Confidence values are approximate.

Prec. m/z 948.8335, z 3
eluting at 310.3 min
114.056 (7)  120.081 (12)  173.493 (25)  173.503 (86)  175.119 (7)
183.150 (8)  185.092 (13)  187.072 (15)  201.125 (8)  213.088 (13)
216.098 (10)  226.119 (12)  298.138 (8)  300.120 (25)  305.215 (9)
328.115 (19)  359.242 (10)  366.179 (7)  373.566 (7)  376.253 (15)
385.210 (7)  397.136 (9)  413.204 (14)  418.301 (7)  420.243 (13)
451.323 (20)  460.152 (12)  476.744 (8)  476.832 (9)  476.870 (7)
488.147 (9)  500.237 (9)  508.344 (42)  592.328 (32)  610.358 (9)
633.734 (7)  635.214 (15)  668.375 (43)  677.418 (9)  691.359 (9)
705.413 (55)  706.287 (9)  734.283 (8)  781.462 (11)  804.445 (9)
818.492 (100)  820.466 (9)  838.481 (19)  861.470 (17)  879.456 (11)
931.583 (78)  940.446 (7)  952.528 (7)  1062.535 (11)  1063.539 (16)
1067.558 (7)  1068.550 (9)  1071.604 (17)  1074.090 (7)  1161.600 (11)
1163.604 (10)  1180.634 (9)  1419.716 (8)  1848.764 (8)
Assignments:
- 451.32: y1
- 508.34: y2
- 668.38: y3
- 781.46: y4
- 838.48: y5
- 952.53: y6
- 1067.56: y7
- 1180.63: y8
- 376.25: b1
- 592.33: b3
- 705.41: b4
- 818.49: b5
- 931.58: b6
- 1163.60: y8-NH3
- 677.42: a4
- 185.09: int(PD-CO)
- 213.09: int(PD)
- 328.12: int(PDD)
- 488.15: int(PDDC[+57.0215])
- 635.21: int(PDDC[+57.0215]F)
- 734.28: int(PDDC[+57.0215]FV)
- 120.08: immonium F
- 305.22: intact tag
Proposed sequence: [+304.2071]-ASELLIPDDC[+57.0215]FVLDNGLC[+57.0215]GK[+304.2071] [0.99]
Modified residues: a TMTpro tag on the N-terminus, carbamidomethylation on C10, carbamidomethylation on C18 and a TMTpro tag on K20; Bonds covered: 13 of 19; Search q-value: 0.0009; Source protein: Macrophage-capping protein (Capg, Q99LB4); Protein positions: 274-293; Species: Mus musculus; Observed mass: 2843.479 Da; Residues the ladder does not order: S2-E3, P7-V12

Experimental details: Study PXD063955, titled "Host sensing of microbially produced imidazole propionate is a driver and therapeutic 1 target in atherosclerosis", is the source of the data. In terms of species, the sample is from Mus musculus. The study tests whether the microbial metabolite imidazole propionate (ImP) drives atherosclerosis through the imidazoline-1 receptor in myeloid cells. Mouse bone marrow-derived macrophages and embryonic fibroblasts were treated in vitro with or without ImP (10 µM), with or without the receptor antagonist AGN192403, for 3 h, then analysed by proteomics and phosphoproteomics. Proteolysis was carried out with trypsin. For these measurements the instrument was Orbitrap Fusion and fragmentation was done by HCD.